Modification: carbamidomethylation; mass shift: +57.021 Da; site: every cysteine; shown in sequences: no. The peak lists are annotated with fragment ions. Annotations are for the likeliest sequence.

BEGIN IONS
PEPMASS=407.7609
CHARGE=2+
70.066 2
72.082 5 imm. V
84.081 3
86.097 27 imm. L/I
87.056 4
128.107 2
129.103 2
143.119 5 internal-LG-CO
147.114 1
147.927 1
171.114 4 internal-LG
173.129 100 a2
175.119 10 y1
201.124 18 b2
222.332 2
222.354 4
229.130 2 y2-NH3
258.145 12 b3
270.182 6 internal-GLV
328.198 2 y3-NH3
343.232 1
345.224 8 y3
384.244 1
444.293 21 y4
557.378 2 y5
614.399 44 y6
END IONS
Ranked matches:
- SLGLVVAR 99%
Molecular formula: C36H67N11O10
Calculated mass: 813.5072 Da
Precursor mass error: +0.0 ppm
Share of listed intensity explained: 92%
Backbone bonds with an ion: 5 of 7
Taxon: Verticillium dahliae
Neutral mass: 813.507 Da
Order taken from the database: S1-L2, V6-A7

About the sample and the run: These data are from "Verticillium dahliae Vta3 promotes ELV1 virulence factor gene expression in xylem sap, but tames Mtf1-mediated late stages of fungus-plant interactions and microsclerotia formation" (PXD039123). Sampled organism(s): Verticillium dahliae JR2. Sample conditions: strain: JR2; material: mycelium; medium: potato dextrose medium; time: 5 days growth; extract: GFP-Trap pull-down eluate. Peptides were produced with trypsin as the protease. Spectra were acquired on Q Exactive HF. These are deconvoluted peaks, so an ion of higher charge, the precursor included, can appear at its 1+ m/z.